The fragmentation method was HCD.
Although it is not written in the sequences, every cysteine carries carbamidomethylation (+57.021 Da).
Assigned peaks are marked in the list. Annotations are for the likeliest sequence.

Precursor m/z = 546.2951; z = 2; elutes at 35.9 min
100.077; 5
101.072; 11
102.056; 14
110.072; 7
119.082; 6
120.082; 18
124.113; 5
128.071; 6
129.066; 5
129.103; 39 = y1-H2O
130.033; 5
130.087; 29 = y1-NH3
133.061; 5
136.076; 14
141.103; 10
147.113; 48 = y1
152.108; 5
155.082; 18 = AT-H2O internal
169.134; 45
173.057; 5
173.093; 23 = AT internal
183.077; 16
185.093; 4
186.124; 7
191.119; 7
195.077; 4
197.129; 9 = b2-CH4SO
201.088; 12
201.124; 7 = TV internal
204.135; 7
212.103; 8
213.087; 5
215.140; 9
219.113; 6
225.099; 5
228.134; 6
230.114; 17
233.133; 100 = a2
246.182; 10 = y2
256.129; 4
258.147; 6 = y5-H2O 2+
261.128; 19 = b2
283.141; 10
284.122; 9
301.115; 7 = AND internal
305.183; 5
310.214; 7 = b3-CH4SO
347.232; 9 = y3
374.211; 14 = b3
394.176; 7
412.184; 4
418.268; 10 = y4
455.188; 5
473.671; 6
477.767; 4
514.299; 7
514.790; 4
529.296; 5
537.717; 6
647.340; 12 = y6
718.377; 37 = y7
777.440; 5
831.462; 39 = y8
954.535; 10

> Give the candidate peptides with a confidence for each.
M[+15.9949]IIANDATVK
Estimated confidence: high, 99%

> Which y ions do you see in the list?
y1, y2, y3, y4, y6, y7 and y8.